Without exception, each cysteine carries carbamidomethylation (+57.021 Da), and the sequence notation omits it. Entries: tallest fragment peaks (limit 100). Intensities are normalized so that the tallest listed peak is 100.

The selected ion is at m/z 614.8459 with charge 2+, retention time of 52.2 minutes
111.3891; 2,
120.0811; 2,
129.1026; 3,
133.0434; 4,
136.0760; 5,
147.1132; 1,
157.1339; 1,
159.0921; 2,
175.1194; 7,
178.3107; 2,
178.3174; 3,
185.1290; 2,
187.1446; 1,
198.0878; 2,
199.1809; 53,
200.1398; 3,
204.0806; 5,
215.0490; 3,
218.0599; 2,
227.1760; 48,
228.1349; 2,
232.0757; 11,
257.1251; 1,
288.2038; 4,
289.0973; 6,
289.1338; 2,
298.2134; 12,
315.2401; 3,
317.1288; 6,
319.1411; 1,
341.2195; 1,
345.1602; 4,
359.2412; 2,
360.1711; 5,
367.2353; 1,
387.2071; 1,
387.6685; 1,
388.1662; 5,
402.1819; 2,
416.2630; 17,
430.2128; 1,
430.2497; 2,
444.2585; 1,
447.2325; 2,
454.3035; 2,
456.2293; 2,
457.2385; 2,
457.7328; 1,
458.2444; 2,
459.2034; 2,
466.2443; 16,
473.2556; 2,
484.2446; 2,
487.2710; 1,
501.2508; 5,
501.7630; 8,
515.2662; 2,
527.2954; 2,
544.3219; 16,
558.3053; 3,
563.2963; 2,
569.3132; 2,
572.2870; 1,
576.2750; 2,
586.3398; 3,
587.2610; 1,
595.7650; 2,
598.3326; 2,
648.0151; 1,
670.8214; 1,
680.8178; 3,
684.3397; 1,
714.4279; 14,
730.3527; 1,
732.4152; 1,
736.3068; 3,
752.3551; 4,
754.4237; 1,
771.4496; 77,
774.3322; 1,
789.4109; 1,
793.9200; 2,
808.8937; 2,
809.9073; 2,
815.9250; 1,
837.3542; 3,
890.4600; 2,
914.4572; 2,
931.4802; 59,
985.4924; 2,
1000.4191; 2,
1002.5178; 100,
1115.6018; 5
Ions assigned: 133.04 (immonium C(cam)); 157.13 (internal LA-CO); 175.12 (y1); 185.13 (internal LA); 199.18 (a2); 204.08 (internal AC-CO); 218.06 (internal CG); 227.18 (b2); 228.13 (internal GVA); 232.08 (internal AC); 257.13 (internal AQG); 288.20 (y2); 289.10 (internal ACG); 298.21 (b3); 317.13 (internal CGV); 345.16 (internal LAC); 359.24 (y3); 388.17 (internal ACGV); 402.18 (internal LACG); 416.26 (y4); 430.25 (a4); 457.73 (y9-NH3²⁺); 458.24 (b4); 466.24 (y9²⁺); 487.27 (a5); 501.76 (y10²⁺); 515.27 (b5); 527.30 (y5-NH3); 544.32 (y5); 558.31 (y11²⁺); 598.33 (y6-NH3); 714.43 (y7); 754.42 (y8-NH3); 771.45 (y8); 914.46 (y9-NH3); 931.48 (y9); 985.49 (y10-NH3); 1002.52 (y10); 1115.60 (y11)
Proposed peptide: LLACGVAQGALR [0.99]
Modifications: only the fixed ones | Formula: C52H93N17O15S | Calculated mass: 1227.6758 Da | Error: +1.2 ppm | Matched intensity: 82% | Bond coverage: 10 of 11 | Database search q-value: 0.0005 | Species: Homo sapiens | Neutral mass: 1227.677 Da | Peptide ends: one end was not made by the enzyme | Order taken from the database: V6-A7

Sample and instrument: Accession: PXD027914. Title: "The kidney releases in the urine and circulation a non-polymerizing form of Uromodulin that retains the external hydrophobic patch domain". Taxonomy: Homo sapiens. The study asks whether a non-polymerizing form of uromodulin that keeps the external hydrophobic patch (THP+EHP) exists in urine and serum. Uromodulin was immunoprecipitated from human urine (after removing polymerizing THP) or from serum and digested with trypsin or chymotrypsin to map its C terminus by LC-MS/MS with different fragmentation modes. Sample details: method: Orbitrap Fusion Lumos, trypsin digest, EThcD. The proteins had been digested by trypsin. Fragmentation used: HCD.